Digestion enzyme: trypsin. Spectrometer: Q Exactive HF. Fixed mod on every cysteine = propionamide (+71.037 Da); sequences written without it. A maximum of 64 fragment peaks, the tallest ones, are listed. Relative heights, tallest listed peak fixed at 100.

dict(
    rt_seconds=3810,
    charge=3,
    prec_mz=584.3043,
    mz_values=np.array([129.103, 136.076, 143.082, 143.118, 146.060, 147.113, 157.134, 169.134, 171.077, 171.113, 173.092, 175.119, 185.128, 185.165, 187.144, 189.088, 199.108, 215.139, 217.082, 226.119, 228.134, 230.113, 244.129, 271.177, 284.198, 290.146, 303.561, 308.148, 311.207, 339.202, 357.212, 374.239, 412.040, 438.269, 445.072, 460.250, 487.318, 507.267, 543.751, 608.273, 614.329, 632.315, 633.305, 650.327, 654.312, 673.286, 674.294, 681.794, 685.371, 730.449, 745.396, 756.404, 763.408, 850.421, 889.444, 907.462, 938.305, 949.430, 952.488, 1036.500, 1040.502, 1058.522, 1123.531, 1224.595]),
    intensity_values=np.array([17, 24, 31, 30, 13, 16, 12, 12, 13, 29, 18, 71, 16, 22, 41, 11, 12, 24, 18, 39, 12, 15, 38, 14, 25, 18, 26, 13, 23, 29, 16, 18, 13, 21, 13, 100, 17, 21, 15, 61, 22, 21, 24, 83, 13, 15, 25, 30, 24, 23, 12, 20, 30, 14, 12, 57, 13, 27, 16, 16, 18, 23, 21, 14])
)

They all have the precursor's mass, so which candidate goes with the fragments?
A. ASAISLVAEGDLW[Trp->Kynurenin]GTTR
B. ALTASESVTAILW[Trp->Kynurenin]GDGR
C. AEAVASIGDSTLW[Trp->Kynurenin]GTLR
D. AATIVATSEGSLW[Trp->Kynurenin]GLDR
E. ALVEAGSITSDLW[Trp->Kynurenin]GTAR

D, that is, AATIVATSEGSLW[Trp->Kynurenin]GLDR. b and y ions that find a matching peak: 2 for A, 3 for B, 1 for C, 12 for D and 3 for E.

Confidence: strong, 90%
Ions assigned: [(175.12, "y1+ +R"), (290.15, "y2+ +D"), (460.25, "y4+ +GL"), (650.33, "y5+ +W[Trp->Kynurenin]"), (763.41, "y6+ +L"), (907.46, "y8+ +GS"), (1036.50, "y9+ +E"), (1123.53, "y10+ +S"), (1224.60, "y11+ +T"), (143.08, "b2+ +AA"), (244.13, "b3+ +T"), (357.21, "b4+ +I"), (632.32, "y5-H2O+"), (633.31, "y5-NH3+"), (745.40, "y6-H2O+"), (889.44, "y8-H2O+"), (226.12, "b3-H2O+"), (339.20, "b4-H2O+"), (438.27, "b5-H2O+"), (143.12, "internal VA-CO"), (171.08, "internal TS-H2O"), (171.11, "internal VA"), (173.09, "internal AT"), (187.14, "internal TI-CO"), (189.09, "internal TS"), (215.14, "internal TI"), (217.08, "internal SE"), (284.20, "internal IVA")]